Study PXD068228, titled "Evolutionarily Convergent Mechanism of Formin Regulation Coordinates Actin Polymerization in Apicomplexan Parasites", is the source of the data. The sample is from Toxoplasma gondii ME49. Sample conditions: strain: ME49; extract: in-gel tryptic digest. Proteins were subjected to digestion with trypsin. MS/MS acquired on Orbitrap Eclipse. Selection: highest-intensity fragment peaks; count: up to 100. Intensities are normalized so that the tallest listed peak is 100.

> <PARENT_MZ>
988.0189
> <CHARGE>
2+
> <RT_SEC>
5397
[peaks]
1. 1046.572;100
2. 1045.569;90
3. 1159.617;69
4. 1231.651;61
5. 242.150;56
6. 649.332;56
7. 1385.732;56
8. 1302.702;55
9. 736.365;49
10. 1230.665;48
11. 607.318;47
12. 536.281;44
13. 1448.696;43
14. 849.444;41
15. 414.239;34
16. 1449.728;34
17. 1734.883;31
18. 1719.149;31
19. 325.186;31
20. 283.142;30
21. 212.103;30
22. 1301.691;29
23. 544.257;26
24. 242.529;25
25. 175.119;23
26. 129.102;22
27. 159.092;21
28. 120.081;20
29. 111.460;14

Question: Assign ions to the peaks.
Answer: 536.281 (y5); 607.318 (y6 +A); 736.365 (y7 +E); 849.444 (y8 +L); 1045.569 (y10 +PV); 1159.617 (y11 +N); 1230.665 (y12 +A); 1301.691 (y13 +A); 1448.696 (y14 +M[Oxidation]); 242.150 (b2 +IQ); 414.239 (b4 +TA); 129.102 (y1-H2O); 325.186 (b3-H2O); 212.103 (internal-NP); 283.142 (internal-ANP); 120.081 (imm(F)); 1046.572 (y10 isotope)

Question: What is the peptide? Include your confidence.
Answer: IQTAIM[Oxidation]AANPVLEAFGNAK
Match probability: 99%
Runners-up: none close